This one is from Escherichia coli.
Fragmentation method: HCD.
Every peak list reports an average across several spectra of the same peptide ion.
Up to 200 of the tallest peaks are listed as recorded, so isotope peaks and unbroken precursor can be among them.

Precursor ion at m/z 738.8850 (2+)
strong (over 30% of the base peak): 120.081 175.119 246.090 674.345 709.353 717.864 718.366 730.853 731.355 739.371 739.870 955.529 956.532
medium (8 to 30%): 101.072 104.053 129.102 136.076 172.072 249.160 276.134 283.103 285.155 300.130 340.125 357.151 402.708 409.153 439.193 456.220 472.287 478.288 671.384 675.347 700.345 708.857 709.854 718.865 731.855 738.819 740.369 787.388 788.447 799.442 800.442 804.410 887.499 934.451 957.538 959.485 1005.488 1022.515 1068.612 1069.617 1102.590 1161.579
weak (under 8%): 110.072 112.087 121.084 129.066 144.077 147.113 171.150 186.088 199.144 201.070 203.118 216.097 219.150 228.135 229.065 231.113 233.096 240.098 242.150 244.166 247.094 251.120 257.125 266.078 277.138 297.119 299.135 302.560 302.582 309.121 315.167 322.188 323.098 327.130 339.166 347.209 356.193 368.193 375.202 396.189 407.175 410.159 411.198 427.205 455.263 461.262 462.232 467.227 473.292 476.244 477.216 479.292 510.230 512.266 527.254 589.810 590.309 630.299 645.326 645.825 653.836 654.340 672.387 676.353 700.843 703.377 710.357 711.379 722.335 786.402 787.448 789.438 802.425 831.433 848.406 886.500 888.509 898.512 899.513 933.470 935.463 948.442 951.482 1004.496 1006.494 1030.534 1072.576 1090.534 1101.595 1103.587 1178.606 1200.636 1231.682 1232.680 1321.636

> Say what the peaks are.
mz,ion
101.072,imm Q
104.053,imm M
112.087,imm R-NH3
136.076,imm Y
175.119,y1
229.065,b2-NH3
246.090,b2
247.094,b2 13C
285.155,int GVQ
356.193,int GVQA
409.153,b3
410.159,b3 13C
455.263,y4-NH3
472.287,y4
473.292,y4 13C
671.384,y6
672.387,y6 13C
799.442,y7
800.442,y7 13C
898.512,y8
899.513,y8 13C
955.529,y9
956.532,y9 13C
957.538,y9 13C2
1005.488,b9
1006.494,b9 13C
1068.612,y10
1069.617,y10 13C
1231.682,y11
1232.680,y11 13C

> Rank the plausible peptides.
MNYIGVQAQPSLR
Estimated probability: 99%

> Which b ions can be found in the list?
b2, b3 and b9.